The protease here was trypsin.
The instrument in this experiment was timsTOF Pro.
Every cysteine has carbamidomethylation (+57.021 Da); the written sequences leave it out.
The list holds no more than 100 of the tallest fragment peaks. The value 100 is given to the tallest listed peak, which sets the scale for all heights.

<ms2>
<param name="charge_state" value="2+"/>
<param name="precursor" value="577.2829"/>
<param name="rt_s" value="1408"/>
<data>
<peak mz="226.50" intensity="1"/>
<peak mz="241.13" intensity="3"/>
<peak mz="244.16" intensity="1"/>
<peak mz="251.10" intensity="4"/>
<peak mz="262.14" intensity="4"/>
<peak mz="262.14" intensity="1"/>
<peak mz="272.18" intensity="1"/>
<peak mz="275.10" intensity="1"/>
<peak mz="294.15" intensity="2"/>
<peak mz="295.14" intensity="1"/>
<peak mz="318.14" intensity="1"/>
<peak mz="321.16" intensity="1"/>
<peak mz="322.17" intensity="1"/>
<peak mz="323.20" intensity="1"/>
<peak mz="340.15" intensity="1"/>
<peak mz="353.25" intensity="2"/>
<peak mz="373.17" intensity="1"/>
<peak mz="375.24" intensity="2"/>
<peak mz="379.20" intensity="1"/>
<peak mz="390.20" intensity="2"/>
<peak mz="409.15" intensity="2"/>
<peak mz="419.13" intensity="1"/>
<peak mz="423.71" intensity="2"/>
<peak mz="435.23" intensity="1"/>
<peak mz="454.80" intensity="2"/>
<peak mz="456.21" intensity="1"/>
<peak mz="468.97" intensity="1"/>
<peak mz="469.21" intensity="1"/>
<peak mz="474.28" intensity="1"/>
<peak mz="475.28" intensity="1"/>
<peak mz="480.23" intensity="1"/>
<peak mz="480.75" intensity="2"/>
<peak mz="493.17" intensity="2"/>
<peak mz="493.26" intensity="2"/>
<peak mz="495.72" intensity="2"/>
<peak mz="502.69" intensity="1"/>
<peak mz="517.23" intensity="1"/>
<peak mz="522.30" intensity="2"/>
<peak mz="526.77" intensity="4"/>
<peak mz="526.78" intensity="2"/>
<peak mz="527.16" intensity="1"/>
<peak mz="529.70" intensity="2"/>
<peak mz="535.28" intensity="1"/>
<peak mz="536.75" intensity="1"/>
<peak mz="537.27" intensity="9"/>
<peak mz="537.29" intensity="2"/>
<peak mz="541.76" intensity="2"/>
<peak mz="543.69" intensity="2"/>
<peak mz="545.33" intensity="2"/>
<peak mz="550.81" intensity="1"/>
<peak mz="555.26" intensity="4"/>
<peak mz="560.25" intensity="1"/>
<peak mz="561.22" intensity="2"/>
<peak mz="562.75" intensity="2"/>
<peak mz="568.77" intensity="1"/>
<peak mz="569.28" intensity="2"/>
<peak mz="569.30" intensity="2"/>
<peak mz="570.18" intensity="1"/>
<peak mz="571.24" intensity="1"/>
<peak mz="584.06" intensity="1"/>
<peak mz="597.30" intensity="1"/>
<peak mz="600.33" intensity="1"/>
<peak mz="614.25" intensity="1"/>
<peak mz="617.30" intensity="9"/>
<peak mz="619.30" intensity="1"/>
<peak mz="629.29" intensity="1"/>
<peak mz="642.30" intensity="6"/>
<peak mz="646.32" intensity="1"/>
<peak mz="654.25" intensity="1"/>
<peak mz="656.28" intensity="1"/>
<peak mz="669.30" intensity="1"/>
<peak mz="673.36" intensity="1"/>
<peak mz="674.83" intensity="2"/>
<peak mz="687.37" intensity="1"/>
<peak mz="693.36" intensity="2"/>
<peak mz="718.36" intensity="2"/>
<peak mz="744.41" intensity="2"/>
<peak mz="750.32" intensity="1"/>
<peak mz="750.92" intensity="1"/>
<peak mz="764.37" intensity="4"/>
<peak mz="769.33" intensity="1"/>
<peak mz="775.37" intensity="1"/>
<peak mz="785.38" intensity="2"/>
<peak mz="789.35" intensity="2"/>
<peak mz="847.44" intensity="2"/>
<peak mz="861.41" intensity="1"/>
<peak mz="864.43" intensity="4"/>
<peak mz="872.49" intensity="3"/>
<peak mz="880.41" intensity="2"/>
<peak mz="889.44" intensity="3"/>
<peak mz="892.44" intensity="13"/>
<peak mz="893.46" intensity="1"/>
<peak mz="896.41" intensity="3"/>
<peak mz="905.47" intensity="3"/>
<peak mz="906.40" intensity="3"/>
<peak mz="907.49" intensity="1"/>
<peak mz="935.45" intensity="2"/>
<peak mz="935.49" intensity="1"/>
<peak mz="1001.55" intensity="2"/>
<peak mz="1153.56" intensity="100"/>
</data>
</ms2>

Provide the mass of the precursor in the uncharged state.
Applying (m/z − 1.00728) × 2 yields 1152.551 Da.

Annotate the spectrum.
  241.13 b2-NH3
  262.14 y2
  318.14 y5-NH3²⁺
  373.17 y3-NH3
  390.20 y3
  495.72 b8-NH3²⁺
  526.77 y8²⁺
  537.27 y4
  568.77 precursor-NH3²⁺
  617.30 b5
  764.37 b6
  892.44 b7
  896.41 y7
  1153.56 precursor

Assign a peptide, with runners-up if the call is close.
TRPFDFQDK (0.98)

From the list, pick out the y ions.
y2, y3, y4, y7 and y8.